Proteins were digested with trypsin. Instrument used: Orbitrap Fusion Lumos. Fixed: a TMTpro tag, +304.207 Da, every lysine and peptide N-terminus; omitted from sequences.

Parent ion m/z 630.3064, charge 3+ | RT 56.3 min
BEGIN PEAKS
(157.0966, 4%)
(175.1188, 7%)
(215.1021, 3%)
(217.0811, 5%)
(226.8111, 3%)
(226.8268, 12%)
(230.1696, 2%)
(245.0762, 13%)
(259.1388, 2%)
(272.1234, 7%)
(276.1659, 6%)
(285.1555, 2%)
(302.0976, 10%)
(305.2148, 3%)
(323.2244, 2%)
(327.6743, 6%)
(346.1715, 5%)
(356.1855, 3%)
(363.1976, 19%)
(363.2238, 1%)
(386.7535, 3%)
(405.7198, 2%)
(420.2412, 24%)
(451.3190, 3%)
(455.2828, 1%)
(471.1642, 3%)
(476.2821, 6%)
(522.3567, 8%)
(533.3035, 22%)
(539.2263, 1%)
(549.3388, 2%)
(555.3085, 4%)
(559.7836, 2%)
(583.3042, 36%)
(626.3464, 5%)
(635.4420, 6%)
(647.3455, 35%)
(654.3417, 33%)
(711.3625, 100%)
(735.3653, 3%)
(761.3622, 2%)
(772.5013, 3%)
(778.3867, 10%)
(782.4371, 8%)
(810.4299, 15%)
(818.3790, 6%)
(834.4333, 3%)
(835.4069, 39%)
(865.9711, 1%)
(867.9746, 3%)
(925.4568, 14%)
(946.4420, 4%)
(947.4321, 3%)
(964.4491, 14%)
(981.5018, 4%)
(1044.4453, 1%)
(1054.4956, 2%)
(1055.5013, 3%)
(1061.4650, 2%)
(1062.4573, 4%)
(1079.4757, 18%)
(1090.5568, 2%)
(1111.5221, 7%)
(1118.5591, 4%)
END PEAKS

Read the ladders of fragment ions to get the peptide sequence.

Taking the precursor at m/z 630.3064 with its charge of 3+, we get a neutral mass of 1887.897 Da.

y series, read from the C-terminus, starting from water plus a proton (19.018):
y1 175.1188: +156.1010 = R
y2 276.1659: +101.0471 = T
y3 363.1976: +87.0317 = S
y4 476.2821: +113.0845 = L/I
y5 533.3035: +57.0214 = G
y6 647.3455: +114.0420 = N
y7 778.3867: +131.0412 = M
y8 835.4069: +57.0202 = G
y9 964.4491: +129.0422 = E
y10 1079.4757: +115.0266 = D
Beyond the last y ion, up to the whole peptide (MH+): 809.43 = a gap, left open

The b series goes from the N-terminus, and its starting value is a proton (1.007):
b1 420.2412: +419.2339 = D with the terminal +304.21
b2 583.3042: +163.0630 = Y
b3 654.3417: +71.0375 = A
b4 711.3625: +57.0208 = G
b5 810.4299: +99.0674 = V
b6 925.4568: +115.0269 = D
b7 1054.4956: +129.0388 = E
b8 1111.5221: +57.0265 = G

Peptide match DYAGVDEGMNGLSTR; calc. mass 1887.896 Da. The ladders do not distinguish L from I.

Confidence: firm, 99%
Assigned peaks: int GV = 157.0966, y1 = 175.1188, int VD = 215.1021, int DE-CO = 217.0811, int DE = 245.0762, y2-NH3 = 259.1388, int GVD = 272.1234, y2 = 276.1659, int NGL = 285.1555, int DEG = 302.0976, tag ion = 305.2148, y3-NH3 = 346.1715, y3 = 363.1976, b1 = 420.2412, y4 = 476.2821, y5 = 533.3035, a2 = 555.3085, b2 = 583.3042, a3 = 626.3464, y6 = 647.3455, b3 = 654.3417, b4 = 711.3625, y7-NH3 = 761.3622, y7 = 778.3867, a5 = 782.4371, b5 = 810.4299, y8-NH3 = 818.3790, y8 = 835.4069, b6 = 925.4568, y9-H2O = 946.4420, y9-NH3 = 947.4321, y9 = 964.4491, b7 = 1054.4956, y10-H2O = 1061.4650, y10-NH3 = 1062.4573, y10 = 1079.4757, b8 = 1111.5221